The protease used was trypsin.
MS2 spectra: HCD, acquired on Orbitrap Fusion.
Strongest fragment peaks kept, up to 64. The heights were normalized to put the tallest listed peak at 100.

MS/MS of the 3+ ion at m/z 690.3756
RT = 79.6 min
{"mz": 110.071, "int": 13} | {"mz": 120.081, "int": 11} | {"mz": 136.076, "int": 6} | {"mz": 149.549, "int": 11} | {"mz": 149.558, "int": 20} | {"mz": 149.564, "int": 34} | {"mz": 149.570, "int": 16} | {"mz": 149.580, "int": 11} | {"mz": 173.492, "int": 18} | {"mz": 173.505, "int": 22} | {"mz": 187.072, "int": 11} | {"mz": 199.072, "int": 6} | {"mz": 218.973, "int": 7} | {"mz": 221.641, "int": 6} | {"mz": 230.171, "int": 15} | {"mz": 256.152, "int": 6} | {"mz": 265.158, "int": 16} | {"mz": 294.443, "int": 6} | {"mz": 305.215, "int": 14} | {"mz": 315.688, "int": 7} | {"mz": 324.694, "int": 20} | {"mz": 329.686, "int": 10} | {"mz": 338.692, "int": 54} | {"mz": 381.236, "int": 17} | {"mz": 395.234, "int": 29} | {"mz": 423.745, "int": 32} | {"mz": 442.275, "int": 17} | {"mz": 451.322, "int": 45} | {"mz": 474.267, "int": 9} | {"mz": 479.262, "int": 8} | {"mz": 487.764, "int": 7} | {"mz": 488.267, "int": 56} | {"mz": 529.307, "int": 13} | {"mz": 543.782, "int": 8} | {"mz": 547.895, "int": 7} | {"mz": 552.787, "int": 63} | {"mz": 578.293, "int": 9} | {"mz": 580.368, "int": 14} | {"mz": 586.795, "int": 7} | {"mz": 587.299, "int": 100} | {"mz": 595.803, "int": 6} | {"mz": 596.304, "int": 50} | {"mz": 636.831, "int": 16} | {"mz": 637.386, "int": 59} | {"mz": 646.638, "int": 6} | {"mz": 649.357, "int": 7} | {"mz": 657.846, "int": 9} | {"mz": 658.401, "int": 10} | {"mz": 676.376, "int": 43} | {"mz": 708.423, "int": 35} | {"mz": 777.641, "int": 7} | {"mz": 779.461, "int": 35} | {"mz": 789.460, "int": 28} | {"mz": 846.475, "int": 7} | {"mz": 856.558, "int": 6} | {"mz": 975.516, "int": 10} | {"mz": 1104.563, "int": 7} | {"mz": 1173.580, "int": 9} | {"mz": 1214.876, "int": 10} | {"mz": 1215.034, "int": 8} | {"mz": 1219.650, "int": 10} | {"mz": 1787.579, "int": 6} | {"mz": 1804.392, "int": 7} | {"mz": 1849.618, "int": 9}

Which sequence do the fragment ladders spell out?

The precursor is at m/z 690.3756, its charge is 3+, and its neutral mass is 2068.105 Da.

y series (read from the C-terminus; start 19.018, water plus a proton):
y1 451.322: +432.304 = K(+304.21)
y2 580.368: +129.046 = E
y3 637.386: +57.018 = G
y4 708.423: +71.037 = A
y5 779.461: +71.038 = A
What remains between the final y ion and the whole peptide (MH+)? 1289.65 = an open gap

b series, read from the N-terminus, beginning at a proton (1.007):
b1 442.275: +441.268 = H with the terminal +304.21
b2 529.307: +87.032 = S
b3 676.376: +147.069 = F
b4 789.460: +113.084 = L/I
b5 846.475: +57.015 = G
b7 1104.563: +258.088 = a gap consistent with E + E

Joining the ladders at b 1104.563 and y 779.461: 186.10 = possibly W, or S + V

That gives [TMTpro]-HSFLG(258.088 Da)(186.10 Da)AAGEK[TMTpro]; these steps do not settle the rest. L = Leu or Ile.

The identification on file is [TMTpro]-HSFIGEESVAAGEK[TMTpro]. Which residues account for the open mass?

EE weighs 258.085, for the gap of 258.088.
SV weighs 186.100, for the gap of 186.10.
Its calculated mass is 2068.109 Da, and the precursor gives 2068.105.

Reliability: 99%
Peak assignments: imm H 110.071 | imm F 120.081 | int(GE) 187.072 | b(1)++ 221.641 | b(2)-H2O++ 256.152 | b(2)++ 265.158 | cleaved tag 305.215 | b(3)-H2O++ 329.686 | b(3)++ 338.692 | b(4)++ 395.234 | b(5)++ 423.745 | b(1) 442.275 | y(1) 451.322 | b(6)-H2O++ 479.262 | b(6)++ 488.267 | b(2) 529.307 | b(7)-H2O++ 543.782 | b(7)++ 552.787 | y(2) 580.368 | b(8)-H2O++ 587.299 | b(8)++ 596.304 | b(9)-H2O++ 636.831 | y(3) 637.386 | b(3) 676.376 | y(4) 708.423 | y(5) 779.461 | b(4) 789.460 | b(5) 846.475 | b(7) 1104.563 | b(8)-H2O 1173.580